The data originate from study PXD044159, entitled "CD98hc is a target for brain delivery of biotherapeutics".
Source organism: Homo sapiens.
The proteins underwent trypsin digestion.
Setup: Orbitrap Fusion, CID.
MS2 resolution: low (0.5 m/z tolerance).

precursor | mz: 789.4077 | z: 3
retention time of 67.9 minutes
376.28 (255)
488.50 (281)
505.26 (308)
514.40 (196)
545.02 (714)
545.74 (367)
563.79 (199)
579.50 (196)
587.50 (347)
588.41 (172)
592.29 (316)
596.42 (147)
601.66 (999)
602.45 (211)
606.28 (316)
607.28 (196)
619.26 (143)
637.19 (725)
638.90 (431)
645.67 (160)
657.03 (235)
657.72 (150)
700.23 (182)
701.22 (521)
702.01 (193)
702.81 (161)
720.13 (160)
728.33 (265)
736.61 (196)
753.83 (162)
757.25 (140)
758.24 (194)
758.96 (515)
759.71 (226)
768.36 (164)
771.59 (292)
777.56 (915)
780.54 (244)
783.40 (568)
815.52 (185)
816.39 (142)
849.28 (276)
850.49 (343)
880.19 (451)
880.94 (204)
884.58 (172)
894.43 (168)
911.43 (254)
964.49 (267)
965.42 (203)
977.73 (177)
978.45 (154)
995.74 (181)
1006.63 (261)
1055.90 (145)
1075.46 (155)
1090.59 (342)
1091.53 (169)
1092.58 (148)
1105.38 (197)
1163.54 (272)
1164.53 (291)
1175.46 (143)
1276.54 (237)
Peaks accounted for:
y1	376.28
y2	505.26
y3	619.26
y6	894.43
y8	1090.59
y8 2+	545.74
y9 2+	596.42
b4	514.40
b8	911.43
b10	1175.46
b11	1276.54
b11 2+	638.90
b14 2+	780.54
b10-H2O 2+	579.50
b14-H2O 2+	771.59
precursor-H2O 3+	783.40
y8 13C	1091.53
Call: HNVYINGITYTPVSSTNEK[TMT6plex] - firm
Molecular formula: C102[13C]4H165N26[15N]O34
Monoisotopic mass: 2365.2117 Da
Intensity explained: 25%
From protein: Alpha-2-macroglobulin (A2M, P01023)
Residues: 646-664
Observed mass: 2365.201 Da
Residues whose order the peaks leave open: H1-Y4, I5-I8, T9-Y10, P12-V13, S15-T16